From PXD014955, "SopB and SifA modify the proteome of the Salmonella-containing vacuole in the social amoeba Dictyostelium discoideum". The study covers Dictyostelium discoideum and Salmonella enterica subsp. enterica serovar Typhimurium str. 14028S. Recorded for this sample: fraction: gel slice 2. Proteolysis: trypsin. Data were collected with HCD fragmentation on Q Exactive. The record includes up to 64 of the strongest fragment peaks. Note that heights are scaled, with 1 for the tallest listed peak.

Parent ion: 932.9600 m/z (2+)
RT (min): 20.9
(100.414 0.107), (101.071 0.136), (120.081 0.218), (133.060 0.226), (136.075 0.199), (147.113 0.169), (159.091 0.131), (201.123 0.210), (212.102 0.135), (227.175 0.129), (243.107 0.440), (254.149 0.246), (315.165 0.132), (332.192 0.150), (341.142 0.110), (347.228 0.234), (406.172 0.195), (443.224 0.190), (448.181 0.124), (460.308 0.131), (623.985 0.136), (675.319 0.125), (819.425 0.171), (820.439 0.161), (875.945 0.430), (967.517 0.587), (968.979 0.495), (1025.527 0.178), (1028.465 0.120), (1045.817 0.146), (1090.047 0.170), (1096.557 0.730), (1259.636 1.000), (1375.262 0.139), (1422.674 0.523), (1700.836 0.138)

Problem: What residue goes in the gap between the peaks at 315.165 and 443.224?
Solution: A gap of 128.059 fits glutamine (Q), residue mass 128.059.

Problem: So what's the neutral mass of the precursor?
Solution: 1863.905 Da, found by subtracting 1.00728 from the m/z and multiplying the difference by 2.

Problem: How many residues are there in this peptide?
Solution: Length: 15 residues.

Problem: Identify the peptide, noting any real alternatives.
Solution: LSNQYYEFC(cam)SLLSLK
Assignment confidence: 0.99

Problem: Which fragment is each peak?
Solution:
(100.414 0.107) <?>, (101.071 0.136) <immonium Q>, (120.081 0.218) <immonium F>, (133.060 0.226) <?>, (136.075 0.199) <immonium Y>, (147.113 0.169) <y1>, (159.091 0.131) <?>, (201.123 0.210) <b2>, (212.102 0.135) <?>, (227.175 0.129) <internal-LL>, (243.107 0.440) <internal-NQ>, (254.149 0.246) <?>, (315.165 0.132) <b3>, (332.192 0.150) <?>, (341.142 0.110) <?>, (347.228 0.234) <y3>, (406.172 0.195) <internal-NQY>, (443.224 0.190) <b4>, (448.181 0.124) <?>, (460.308 0.131) <y4>, (623.985 0.136) <?>, (675.319 0.125) <?>, (819.425 0.171) <?>, (820.439 0.161) <?>, (875.945 0.430) <?>, (967.517 0.587) <y8>, (968.979 0.495) <?>, (1025.527 0.178) <?>, (1028.465 0.120) <?>, (1045.817 0.146) <?>, (1090.047 0.170) <?>, (1096.557 0.730) <y9>, (1259.636 1.000) <y10>, (1375.262 0.139) <?>, (1422.674 0.523) <y11>, (1700.836 0.138) <?>

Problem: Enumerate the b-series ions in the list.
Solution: b2, b3 and b4.

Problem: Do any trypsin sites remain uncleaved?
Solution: There are none.